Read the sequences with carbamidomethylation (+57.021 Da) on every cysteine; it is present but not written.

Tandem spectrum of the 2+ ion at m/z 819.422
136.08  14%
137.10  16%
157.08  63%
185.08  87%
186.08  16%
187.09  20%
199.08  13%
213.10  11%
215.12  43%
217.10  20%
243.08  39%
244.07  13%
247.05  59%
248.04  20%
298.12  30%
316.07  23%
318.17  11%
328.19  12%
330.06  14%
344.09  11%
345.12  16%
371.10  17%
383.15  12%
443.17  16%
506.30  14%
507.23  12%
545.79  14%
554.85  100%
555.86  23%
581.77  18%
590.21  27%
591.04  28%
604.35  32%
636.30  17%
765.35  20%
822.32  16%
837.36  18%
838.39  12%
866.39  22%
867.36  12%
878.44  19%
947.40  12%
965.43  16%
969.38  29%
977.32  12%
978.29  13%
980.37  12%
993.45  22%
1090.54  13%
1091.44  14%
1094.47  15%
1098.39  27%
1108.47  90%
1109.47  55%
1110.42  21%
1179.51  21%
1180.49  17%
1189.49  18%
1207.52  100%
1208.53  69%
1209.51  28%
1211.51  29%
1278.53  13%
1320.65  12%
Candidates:
  IEQK[Label:13C(6)15N(2)]EELDDVIALD 0.99
Mods: a heavy SILAC label on K4
Calculated mass: 1636.8287 Da
Bonds covered: 11 of 13
Taxon: Homo sapiens
Explained peaks: 215.12 a(2) | 243.08 b(2) | 247.05 y(2) | 318.17 y(3) | 371.10 b(3) | 507.23 b(4) | 554.85 b(9)²⁺ | 604.35 b(10)²⁺ | 636.30 b(5) | 765.35 b(6) | 878.44 b(7) | 965.43 a(8) | 993.45 b(8) | 1090.54 b(9)-H2O | 1091.44 b(9)-NH3 | 1108.47 b(9) | 1109.47 b(9) iso1 | 1179.51 a(10) | 1189.49 b(10)-H2O | 1207.52 b(10) | 1208.53 b(10) iso1 | 1320.65 b(11)

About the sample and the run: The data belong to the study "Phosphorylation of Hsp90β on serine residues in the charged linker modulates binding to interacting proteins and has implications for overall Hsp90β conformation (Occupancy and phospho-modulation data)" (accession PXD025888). Organism(s): Homo sapiens. MS used: Orbitrap Fusion. Expect fragment mass errors of up to 0.5 m/z.